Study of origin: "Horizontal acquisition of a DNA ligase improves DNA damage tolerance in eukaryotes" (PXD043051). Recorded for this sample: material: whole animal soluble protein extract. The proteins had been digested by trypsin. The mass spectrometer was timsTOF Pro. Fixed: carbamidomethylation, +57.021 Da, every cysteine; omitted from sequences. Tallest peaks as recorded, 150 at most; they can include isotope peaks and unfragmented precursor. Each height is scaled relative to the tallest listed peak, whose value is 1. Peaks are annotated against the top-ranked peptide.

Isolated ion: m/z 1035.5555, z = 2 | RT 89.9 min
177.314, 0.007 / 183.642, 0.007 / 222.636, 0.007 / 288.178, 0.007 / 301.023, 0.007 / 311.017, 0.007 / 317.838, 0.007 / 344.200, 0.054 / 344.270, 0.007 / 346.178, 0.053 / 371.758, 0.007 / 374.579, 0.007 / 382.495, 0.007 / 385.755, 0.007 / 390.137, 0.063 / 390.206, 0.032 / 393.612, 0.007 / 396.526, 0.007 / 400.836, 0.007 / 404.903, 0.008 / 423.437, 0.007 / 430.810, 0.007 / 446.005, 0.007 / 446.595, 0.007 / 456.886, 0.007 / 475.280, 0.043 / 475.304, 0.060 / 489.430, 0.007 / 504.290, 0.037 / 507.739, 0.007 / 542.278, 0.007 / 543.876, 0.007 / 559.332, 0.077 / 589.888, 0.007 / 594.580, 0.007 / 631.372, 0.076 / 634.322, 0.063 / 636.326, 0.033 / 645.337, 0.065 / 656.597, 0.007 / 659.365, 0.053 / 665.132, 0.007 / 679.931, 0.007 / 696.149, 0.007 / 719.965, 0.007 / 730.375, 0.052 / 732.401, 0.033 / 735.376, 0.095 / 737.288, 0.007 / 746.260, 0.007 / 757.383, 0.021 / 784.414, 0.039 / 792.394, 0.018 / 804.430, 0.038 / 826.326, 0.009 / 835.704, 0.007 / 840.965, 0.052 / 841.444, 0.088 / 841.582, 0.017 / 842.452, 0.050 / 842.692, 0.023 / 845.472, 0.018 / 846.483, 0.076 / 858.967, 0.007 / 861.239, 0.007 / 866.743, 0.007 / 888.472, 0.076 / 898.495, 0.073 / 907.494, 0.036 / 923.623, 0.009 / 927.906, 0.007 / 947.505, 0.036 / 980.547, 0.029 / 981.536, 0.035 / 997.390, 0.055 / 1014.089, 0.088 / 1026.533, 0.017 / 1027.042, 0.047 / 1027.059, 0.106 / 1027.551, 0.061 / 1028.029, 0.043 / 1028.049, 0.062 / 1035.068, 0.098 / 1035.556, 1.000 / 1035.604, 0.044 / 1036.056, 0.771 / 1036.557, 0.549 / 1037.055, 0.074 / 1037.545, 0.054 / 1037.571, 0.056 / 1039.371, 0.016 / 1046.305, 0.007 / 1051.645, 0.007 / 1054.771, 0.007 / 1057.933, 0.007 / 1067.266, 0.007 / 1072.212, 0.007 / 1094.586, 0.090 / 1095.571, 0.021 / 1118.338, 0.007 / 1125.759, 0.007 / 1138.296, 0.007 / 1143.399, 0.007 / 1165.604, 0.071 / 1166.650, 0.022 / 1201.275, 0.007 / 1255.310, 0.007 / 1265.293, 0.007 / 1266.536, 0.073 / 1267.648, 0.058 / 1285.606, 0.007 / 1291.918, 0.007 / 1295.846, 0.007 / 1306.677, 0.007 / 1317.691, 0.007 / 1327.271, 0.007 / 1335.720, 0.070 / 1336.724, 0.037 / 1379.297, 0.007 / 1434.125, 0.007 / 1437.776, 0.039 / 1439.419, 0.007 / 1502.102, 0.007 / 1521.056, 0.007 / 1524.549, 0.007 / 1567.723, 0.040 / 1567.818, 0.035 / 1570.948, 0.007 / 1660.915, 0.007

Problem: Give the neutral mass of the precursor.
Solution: The calculation (m/z − 1.00728) × 2 returns 2069.096 Da.

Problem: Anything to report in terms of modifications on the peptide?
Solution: No, none.

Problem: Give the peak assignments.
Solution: y5 (659.37) | y8 (980.55) | y9 (1094.59) | y10 (1165.60) | y12 (1335.72) | y14 (1567.82) | y14++ (784.41) | y15++ (840.97) | b3 (390.21) | b5 (634.32) | b6 (735.38) | b7 (792.39) | parent-H2O++ (1026.53) | parent-NH3++ (1027.04) | parent++ (1035.56) | int(IMT) (346.18) | parent-NH3++ 13C (1027.55) | parent-NH3++ 13C2 (1028.05) | parent++ 13C (1036.06) | parent++ 13C2 (1036.56) | parent++ 13C3 (1037.06) | y12 13C (1336.72)

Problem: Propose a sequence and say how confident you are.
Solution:
#1 EFLIMTGIANHLAQGWIR, 99%

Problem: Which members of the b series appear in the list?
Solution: b3, b5, b6 and b7.

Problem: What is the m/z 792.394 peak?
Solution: The m/z 792.394 peak is b7, meaning the first 7 residues (EFLIMTG), charge 1+.

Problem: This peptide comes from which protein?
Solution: Proteasome subunit beta type-4 (XAT740_LOCUS37378, A0A815Q987, Adineta ricciae), residues 612 to 629 (shared; other genes: 3).